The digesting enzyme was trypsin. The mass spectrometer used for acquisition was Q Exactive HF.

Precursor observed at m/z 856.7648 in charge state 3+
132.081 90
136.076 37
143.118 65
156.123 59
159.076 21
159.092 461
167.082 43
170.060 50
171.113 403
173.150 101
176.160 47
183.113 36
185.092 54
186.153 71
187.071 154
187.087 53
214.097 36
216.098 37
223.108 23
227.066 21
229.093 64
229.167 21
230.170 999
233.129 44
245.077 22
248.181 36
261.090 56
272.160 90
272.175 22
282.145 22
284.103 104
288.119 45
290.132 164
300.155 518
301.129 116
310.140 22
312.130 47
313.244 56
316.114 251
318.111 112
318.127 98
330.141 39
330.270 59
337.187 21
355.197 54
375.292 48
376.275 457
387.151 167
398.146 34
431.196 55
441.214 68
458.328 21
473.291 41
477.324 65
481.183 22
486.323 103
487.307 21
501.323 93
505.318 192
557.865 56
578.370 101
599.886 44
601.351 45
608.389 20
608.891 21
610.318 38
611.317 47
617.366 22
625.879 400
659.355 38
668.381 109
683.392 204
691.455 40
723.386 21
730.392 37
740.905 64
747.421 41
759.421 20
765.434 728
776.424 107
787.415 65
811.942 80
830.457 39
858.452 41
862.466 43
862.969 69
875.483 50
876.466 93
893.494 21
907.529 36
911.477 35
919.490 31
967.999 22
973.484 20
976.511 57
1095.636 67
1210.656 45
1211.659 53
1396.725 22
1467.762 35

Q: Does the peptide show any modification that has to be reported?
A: Yes. The peptide carries the following: a TMT 6/10/11-plex tag on K13 and a TMT 6/10/11-plex tag on K18.

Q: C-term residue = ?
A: Lysine, K.

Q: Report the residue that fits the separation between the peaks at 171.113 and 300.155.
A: Taking the difference yields 129.042, in agreement with glutamate (E), residue mass 129.043.

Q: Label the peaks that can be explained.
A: 376.275 (y1) | 505.318 (y2) | 668.381 (y3) | 765.434 (y4) | 893.494 (y5) | 625.879 (y6²⁺) | 683.392 (y7²⁺) | 740.905 (y8²⁺) | 776.424 (y9²⁺) | 811.942 (y10²⁺) | 862.466 (y11²⁺) | 919.490 (y12²⁺) | 976.511 (y13²⁺) | 171.113 (b2) | 300.155 (b3) | 431.196 (b4) | 487.307 (y2-H2O) | 747.421 (y4-H2O) | 875.483 (y5-H2O) | 876.466 (y5-NH3) | 617.366 (y6-NH3²⁺) | 967.999 (y13-NH3²⁺) | 282.145 (b3-H2O) | 143.118 (a2) | 272.160 (a3) | 159.076 (int. GE-CO) | 187.071 (int. GE) | 216.098 (int. NT) | 229.093 (int. NN) | 261.090 (int. EM) | 290.132 (int. MW-CO) | 301.129 (int. WN) | 312.130 (int. NNT-H2O) | 318.111 (int. GEM) | 318.127 (int. MW) | 330.141 (int. NNT) | 458.328 (int. K(tmt)Q-CO) | 473.291 (int. DK(tmt)) | 486.323 (int. K(tmt)Q) | 601.351 (int. DK(tmt)Q) | 659.355 (int. ADDK(tmt)) | 136.076 (immonium Y) | 159.092 (immonium W) | 230.170 (cleaved tag) | 862.969 (y11²⁺+i)

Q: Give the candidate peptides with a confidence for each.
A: LGEMWNNTAADDK(tmt)QPYEK(tmt), 0.99

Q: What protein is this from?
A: High mobility group protein B1 (Hmgb1, P63158), residues 129 to 146.

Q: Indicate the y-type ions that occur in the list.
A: y1, y2, y3, y4, y5, y6, y7, y8, y9, y10, y11, y12 and y13.

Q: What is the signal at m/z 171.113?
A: m/z: 171.113 | Ion: b2 | Description: the first 2 residues (LG), charge 1+

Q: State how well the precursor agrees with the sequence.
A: Computed m/z 856.7650, giving -0.2 ppm error.